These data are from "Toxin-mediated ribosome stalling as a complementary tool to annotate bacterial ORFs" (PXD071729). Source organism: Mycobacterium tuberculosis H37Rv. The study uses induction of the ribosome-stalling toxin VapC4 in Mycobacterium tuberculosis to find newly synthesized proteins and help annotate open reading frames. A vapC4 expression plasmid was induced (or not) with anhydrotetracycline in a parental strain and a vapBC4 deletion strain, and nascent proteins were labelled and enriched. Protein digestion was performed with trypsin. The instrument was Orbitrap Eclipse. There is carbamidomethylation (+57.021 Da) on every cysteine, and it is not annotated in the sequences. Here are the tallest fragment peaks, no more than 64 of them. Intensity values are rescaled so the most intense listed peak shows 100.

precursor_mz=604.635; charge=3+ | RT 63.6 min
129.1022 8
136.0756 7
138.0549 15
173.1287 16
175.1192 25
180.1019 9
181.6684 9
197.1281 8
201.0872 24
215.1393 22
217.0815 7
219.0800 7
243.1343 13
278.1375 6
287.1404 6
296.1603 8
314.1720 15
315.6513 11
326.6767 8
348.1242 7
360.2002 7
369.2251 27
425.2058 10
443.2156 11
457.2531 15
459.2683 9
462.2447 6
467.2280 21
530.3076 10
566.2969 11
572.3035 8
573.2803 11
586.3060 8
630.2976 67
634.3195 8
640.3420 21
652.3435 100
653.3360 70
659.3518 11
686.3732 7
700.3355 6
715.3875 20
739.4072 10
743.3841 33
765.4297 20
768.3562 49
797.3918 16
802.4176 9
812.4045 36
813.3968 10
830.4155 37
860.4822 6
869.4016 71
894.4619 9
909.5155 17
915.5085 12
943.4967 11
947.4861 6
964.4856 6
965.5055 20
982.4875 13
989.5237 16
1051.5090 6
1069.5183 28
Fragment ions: y1 +R (175.1192) | y3 +YE (467.2280) | y4 +V (566.2969) | y5 +S (653.3360) | y6 +D (768.3562) | y7 +T (869.4016) | y8 +L (982.4875) | y9 +S (1069.5183) | b5 (573.2803) | b5++ (287.1404) | b6 +G (630.2976) | b6++ (315.6513) | b7 +L (743.3841) | b8 +S (830.4155) | b9 +L (943.4967) | y8-H2O (964.4856) | y9-H2O (1051.5090) | b5-H2O++ (278.1375) | b8-H2O (812.4045) | b8-NH3 (813.3968) | a7 (715.3875) | a8 (802.4176) | a9 (915.5085) | internal LT-H2O (197.1281) | internal LT (215.1393) | internal TD (217.0815) | imm. Y (136.0756)
Peptide call: RSNSQGLSLTDSVYER
Posterior probability: 99%
Mods: none | Elemental formula: C74H122N24O29 | Theoretical neutral mass: 1810.8810 Da | Protein match: ATP-dependent Clp protease proteolytic subunit 1 (clpP1, P9WPC5) | Organism: Mycobacterium tuberculosis | Neutral mass: 1810.883 Da
Probably co-isolated: ELAELPGEPPR [z=2] - b2 (243.1343) | b3 (314.1720) | y3 (369.2251) | b4 (443.2156) | y6 (652.3435) | y7 (765.4297) | y9 (965.5055)